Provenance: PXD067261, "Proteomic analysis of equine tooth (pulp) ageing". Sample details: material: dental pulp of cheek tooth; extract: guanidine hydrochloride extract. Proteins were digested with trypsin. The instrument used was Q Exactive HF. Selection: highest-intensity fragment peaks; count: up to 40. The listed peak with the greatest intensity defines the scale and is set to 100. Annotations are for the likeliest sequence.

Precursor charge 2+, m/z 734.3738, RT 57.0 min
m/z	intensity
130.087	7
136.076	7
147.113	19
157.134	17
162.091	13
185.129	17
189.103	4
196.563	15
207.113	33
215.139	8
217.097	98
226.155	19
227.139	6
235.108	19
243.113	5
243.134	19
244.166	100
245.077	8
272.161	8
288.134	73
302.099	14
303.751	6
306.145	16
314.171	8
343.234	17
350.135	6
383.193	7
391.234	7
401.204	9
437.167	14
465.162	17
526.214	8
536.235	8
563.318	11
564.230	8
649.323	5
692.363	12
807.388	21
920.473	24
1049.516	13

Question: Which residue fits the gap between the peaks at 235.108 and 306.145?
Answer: The gap comes to 71.037. The residue that fits is alanine (A), residue mass 71.037.

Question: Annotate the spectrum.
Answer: 130.09 [y1-NH3], 136.08 [immonium Y], 147.11 [y1], 157.13 [AL-CO internal], 185.13 [AL internal], 207.11 [a2], 215.14 [LE-CO internal], 217.10 [b2-H2O], 226.16 [y2-H2O], 227.14 [y2-NH3], 235.11 [b2], 243.13 [LE internal], 244.17 [y2], 245.08 [DE internal], 272.16 [SAL internal], 288.13 [b3-H2O], 302.10 [DEG internal], 306.15 [b3], 314.17 [ALE internal], 343.23 [y3], 350.14 [EGY internal], 401.20 [SALE internal], 465.16 [DEGY internal], 563.32 [y5], 692.36 [y6], 807.39 [y7], 920.47 [y8], 1049.52 [y9]

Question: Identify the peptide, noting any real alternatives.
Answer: FSALELDEGYVPK (0.99)

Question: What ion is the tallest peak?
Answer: Identity of m/z 244.166: y2 - the last 2 residues (PK), charge 1+.